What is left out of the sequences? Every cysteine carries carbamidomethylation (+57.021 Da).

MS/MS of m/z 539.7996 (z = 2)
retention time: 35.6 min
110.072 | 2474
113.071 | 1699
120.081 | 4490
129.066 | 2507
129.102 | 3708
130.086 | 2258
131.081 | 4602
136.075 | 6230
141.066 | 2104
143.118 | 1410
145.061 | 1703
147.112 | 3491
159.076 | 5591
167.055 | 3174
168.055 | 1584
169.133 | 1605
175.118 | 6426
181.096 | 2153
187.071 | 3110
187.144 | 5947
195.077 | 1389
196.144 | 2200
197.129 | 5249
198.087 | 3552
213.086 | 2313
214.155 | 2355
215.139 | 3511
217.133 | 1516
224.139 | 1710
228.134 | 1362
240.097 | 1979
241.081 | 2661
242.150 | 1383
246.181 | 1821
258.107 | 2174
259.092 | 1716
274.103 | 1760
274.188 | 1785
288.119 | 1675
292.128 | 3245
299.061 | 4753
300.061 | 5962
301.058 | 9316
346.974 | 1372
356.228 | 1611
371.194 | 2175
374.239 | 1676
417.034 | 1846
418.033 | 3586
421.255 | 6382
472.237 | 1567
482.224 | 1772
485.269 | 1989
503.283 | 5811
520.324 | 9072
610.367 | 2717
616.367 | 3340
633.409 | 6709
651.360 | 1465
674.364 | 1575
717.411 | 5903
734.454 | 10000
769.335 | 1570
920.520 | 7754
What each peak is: imm(F) at 120.08 | a2 at 131.08 | b2-18 at 141.07 | b2 at 159.08 | y1 at 175.12 | b3-18 at 198.09 | internal SGE at 274.10 | y2 at 274.19 | internal GET at 288.12 | y3 at 421.26 | y4 at 520.32 | y5 at 633.41 | y6 at 734.45 | y8 at 920.52
Putative IDs:
- ASGETLVFVR (confident)
Mods: none; Chemical formula: C48H79N13O15; Monoisotopic mass: 1077.5819 Da; Error: +2.6 ppm; Intensity explained: 34%; Cleavages seen: 7 of 9; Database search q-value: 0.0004; Precursor neutral mass: 1077.585 Da; Peptide ends: one end was not made by the enzyme; Order taken from the database: A1-S2, G3-E4

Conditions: Peptides were generated by digestion with trypsin. Setup: Q Exactive, HCD.